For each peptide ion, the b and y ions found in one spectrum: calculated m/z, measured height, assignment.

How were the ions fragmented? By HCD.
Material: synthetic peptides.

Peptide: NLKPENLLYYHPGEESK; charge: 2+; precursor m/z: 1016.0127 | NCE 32
- 1803.891 6 = y_15
- 1675.796 100 = y_14
- 1578.743 5 = y_13
- 1385.721 10 = b_11
- 1335.658 7 = y_11
- 1222.574 16 = y_10
- 1109.490 17 = y_9
- 946.427 17 = y_8
- 902.449 21 = y_15^2
- 838.402 13 = y_14^2
- 783.363 25 = y_7
- 646.304 77 = y_6
- 549.251 5 = y_5
- 363.187 6 = y_3
- 228.134 23 = b_2
- 147.113 4 = y_1

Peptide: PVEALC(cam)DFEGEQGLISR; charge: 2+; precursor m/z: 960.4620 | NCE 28
- 1723.796 18 = y_15
- 1594.753 19 = y_14
- 1523.716 33 = y_13
- 1410.632 77 = y_12
- 1250.601 53 = y_11
- 1135.574 41 = y_10
- 1061.461 14 = b_9
- 988.506 32 = y_9
- 859.463 58 = y_8
- 802.442 10 = y_7
- 785.350 21 = b_7
- 673.399 22 = y_6
- 670.323 11 = b_6
- 545.341 29 = y_5
- 510.292 30 = b_5
- 397.208 100 = b_4
- 375.235 20 = y_3
- 326.171 60 = b_3
- 262.151 23 = y_2
- 197.128 42 = b_2
- 175.119 19 = y_1

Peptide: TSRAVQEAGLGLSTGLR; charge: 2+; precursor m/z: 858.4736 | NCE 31
- 1541.828 30 = b_16
- 1371.759 46 = y_14
- 1300.722 15 = y_13
- 1270.675 11 = b_13
- 1201.654 62 = y_12
- 1183.643 39 = b_12
- 1073.595 31 = y_11
- 1013.537 11 = b_10
- 944.552 100 = y_10
- 900.453 9 = b_9
- 873.515 44 = y_9
- 772.395 43 = b_7
- 703.410 15 = y_7
- 643.352 11 = b_6
- 515.294 10 = b_5
- 345.188 28 = b_3
- 189.087 8 = b_2
- 175.119 68 = y_1

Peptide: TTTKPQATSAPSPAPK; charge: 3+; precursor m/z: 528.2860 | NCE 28
- 855.457 11 = y_9
- 754.409 33 = y_8
- 741.402 19 = y_15^2
- 690.878 65 = y_14^2
- 667.377 14 = y_7
- 596.340 100 = y_6
- 576.306 31 = y_12^2
- 458.740 6 = b_9^2
- 428.232 8 = y_9^2
- 415.224 8 = b_8^2
- 412.255 13 = y_4
- 298.674 40 = y_6^2
- 244.166 13 = y_2
- 203.103 32 = b_2
- 147.113 9 = y_1

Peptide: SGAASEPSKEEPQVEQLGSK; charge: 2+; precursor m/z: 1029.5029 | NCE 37
- 1555.796 26 = y_14
- 1458.743 12 = y_13
- 1243.616 13 = y_11
- 1114.574 16 = y_10
- 1073.475 38 = b_11
- 985.531 75 = y_9
- 944.432 9 = b_10
- 760.420 16 = y_7
- 661.352 37 = y_6
- 532.309 27 = y_5
- 503.210 17 = b_6
- 404.250 55 = y_4
- 291.166 66 = y_3
- 287.135 23 = b_4
- 234.145 30 = y_2
- 216.098 100 = b_3
- 147.113 30 = y_1
- 145.061 32 = b_2

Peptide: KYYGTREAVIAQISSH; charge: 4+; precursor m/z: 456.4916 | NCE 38
- 1252.668 1 = b_11
- 1181.631 1 = b_10
- 1068.547 10 = b_9
- 1054.553 1 = y_10
- 969.479 7 = b_8
- 898.442 1 = b_7
- 642.321 3 = y_6
- 626.838 1 = b_11^2
- 591.319 3 = b_10^2
- 571.283 2 = y_5
- 534.777 20 = b_9^2
- 485.243 23 = b_8^2
- 455.229 2 = b_3
- 449.725 4 = b_7^2
- 443.225 18 = y_4
- 385.203 1 = b_6^2
- 330.141 40 = y_3
- 292.166 4 = b_2
- 243.109 31 = y_2
- 222.116 2 = y_4^2
- 156.077 100 = y_1

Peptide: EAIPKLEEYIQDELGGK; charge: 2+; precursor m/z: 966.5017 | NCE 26
- 1671.848 1 = b_14
- 1618.832 6 = y_14
- 1521.780 1 = y_13
- 1429.721 2 = b_12
- 1393.685 5 = y_12
- 1314.694 1 = b_11
- 1280.600 7 = y_11
- 1186.635 1 = b_10
- 1151.558 4 = y_10
- 1022.515 4 = y_9
- 910.488 2 = b_8
- 901.980 3 = y_16^2
- 866.462 8 = y_15^2
- 859.452 3 = y_8
- 809.920 100 = y_14^2
- 781.445 2 = b_7
- 761.393 2 = y_13^2
- 746.368 4 = y_7
- 652.403 4 = b_6
- 618.309 3 = y_6
- 503.282 4 = y_5
- 374.240 3 = y_4
- 314.171 3 = b_3
- 261.156 5 = y_3
- 204.134 2 = y_2
- 201.087 5 = b_2
- 147.113 1 = y_1

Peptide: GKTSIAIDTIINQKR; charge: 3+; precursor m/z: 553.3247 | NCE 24
- 1171.679 2 = y_10
- 1113.651 1 = b_11
- 1100.642 2 = y_9
- 1000.567 3 = b_10
- 987.558 6 = y_8
- 887.483 5 = b_9
- 872.531 3 = y_7
- 786.436 3 = b_8
- 771.484 3 = y_6
- 736.925 100 = y_13^2
- 686.401 33 = y_12^2
- 678.380 1 = b_13^2
- 671.409 2 = b_7
- 658.399 22 = y_5
- 642.885 14 = y_11^2
- 614.351 1 = b_12^2
- 586.343 32 = y_10^2
- 558.325 5 = b_6
- 550.825 10 = y_9^2
- 545.315 19 = y_4
- 500.787 1 = b_10^2
- 494.283 7 = y_8^2
- 487.287 7 = b_5
- 444.245 4 = b_9^2
- 436.769 13 = y_7^2
- 431.272 3 = y_3
- 393.721 1 = b_8^2
- 386.245 4 = y_6^2
- 374.203 4 = b_4
- 336.208 1 = b_7^2
- 329.703 9 = y_5^2
- 303.214 3 = y_2
- 287.171 9 = b_3
- 279.666 1 = b_6^2
- 273.161 3 = y_4^2
- 216.140 1 = y_3^2
- 186.124 65 = b_2
- 175.119 5 = y_1